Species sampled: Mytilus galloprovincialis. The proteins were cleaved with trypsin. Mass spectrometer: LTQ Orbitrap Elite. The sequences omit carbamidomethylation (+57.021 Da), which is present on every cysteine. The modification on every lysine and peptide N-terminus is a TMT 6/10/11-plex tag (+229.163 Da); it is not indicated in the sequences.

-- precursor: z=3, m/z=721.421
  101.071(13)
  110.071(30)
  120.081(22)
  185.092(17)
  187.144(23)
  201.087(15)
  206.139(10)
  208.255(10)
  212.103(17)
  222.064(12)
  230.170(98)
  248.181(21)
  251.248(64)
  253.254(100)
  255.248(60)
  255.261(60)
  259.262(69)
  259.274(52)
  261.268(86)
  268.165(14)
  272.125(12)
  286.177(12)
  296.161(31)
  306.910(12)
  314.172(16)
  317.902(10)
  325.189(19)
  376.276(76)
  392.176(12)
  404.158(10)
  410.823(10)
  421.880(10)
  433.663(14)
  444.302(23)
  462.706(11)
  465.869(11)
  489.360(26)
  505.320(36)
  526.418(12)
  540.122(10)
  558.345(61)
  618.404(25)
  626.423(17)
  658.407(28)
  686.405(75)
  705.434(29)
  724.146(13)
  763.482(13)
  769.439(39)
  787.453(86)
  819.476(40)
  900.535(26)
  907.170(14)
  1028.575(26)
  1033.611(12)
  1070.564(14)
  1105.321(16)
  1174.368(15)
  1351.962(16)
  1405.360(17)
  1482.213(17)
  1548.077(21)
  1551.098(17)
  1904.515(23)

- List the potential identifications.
  TINQTIQTTLNSLEK, almost certain, 99%

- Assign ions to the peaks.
  immonium Q 101.071, cleaved tag 230.170, y(1)+ 376.276, b(2)+ 444.302, y(2)+ 505.320, b(3)+ 558.345, y(3)+ 618.404, a(4)+ 658.407, b(4)+ 686.405, y(4)+ 705.434, b(5)-H2O+ 769.439, b(5)+ 787.453, y(5)+ 819.476, b(6)+ 900.535, y(7)+ 1033.611

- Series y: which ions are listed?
  y1, y2, y3, y4, y5 and y7.

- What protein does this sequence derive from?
  G domain-containing protein (MGAL_10B044204, A0A8B6F405), residues 176 to 190.